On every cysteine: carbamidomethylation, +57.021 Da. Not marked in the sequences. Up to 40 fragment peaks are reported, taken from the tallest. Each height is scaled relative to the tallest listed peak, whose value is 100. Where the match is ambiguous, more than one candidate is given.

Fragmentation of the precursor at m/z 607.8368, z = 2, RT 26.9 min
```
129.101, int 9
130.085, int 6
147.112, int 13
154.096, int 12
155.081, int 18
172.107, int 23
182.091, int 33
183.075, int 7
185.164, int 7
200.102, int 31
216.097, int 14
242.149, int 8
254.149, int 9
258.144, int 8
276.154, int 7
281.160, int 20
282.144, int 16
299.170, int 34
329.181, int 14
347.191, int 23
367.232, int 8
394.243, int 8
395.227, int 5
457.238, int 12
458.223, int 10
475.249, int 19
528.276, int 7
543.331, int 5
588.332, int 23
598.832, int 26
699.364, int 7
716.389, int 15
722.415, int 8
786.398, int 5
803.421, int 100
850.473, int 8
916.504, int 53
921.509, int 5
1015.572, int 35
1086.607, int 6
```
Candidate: QAVISQLQAEK
P(correct): 0.99
PTMs: none
Calculated monoisotopic mass: 1213.6667 Da
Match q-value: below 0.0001
Protein's organism: Flavobacterium johnsoniae
Observed mass: 1213.659 Da
Identified fragments: 147.112 y1, 276.154 y2, 347.191 y3, 475.249 y4, 588.332 y5, 716.389 y6, 803.421 y7, 916.504 y8, 1015.572 y9, 1086.607 y10, 200.102 b2, 299.170 b3, 129.101 y1-H2O, 130.085 y1-NH3, 258.144 y2-H2O, 329.181 y3-H2O, 457.238 y4-H2O, 458.223 y4-NH3, 699.364 y6-NH3, 786.398 y7-NH3, 182.091 b2-H2O, 183.075 b2-NH3, 281.160 b3-H2O, 282.144 b3-NH3, 394.243 b4-H2O, 395.227 b4-NH3, 722.415 b7-H2O, 850.473 b8-H2O, 921.509 b9-H2O, 172.107 a2, 598.832 parent-H2O++, 216.097 internal-SQ, 242.149 internal-QL

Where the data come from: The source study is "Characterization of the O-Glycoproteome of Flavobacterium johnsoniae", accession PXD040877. The sample under study is from Flavobacterium johnsoniae UW101. Experimental condition: strain: UW101; material: soluble fraction; extract: SDS-PAGE gel bands, trypsin digest. The protease used was trypsin. Instrument: Orbitrap Fusion Lumos.